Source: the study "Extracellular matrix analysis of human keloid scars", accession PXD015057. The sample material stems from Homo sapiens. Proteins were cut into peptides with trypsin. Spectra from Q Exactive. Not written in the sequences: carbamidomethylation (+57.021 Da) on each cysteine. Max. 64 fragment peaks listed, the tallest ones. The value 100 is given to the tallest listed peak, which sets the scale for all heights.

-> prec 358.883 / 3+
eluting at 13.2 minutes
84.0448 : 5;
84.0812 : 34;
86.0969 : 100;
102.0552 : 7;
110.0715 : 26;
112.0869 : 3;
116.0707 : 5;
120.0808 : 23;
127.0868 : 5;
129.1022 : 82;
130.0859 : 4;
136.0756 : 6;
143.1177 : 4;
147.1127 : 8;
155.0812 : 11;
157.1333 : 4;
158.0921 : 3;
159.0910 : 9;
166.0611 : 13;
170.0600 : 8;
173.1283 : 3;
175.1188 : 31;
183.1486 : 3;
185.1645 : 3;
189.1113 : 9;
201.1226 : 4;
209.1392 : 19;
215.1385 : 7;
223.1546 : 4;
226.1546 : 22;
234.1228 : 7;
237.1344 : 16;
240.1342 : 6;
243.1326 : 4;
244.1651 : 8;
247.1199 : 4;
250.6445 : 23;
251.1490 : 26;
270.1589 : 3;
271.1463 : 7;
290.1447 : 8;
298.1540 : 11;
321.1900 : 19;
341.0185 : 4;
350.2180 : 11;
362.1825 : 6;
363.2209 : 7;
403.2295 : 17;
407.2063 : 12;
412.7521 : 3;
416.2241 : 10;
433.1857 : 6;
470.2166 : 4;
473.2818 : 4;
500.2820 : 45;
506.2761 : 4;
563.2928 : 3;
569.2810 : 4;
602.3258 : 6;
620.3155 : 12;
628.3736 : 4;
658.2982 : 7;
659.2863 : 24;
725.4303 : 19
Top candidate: IHVPKPLDR
Match confidence: very likely
Other contenders: none
Modifications: none
Elemental formula: C49H83N15O12
Explained intensity: 47%
Cleavages seen: 8 of 8
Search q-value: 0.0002
Species: Homo sapiens
Fragment annotation:
* 175.1188 = y1
* 290.1447 = y2
* 403.2295 = y3
* 500.2820 = y4
* 250.6445 = y4++
* 628.3736 = y5
* 725.4303 = y6
* 363.2209 = y6++
* 412.7521 = y7++
* 321.1900 = y8+++
* 251.1490 = b2
* 350.2180 = b3
* 158.0921 = y1-NH3
* 223.1546 = a2
* 84.0812 = immonium K-NH3
* 86.0969 = immonium L/I
* 110.0715 = immonium H
* 112.0869 = immonium R-NH3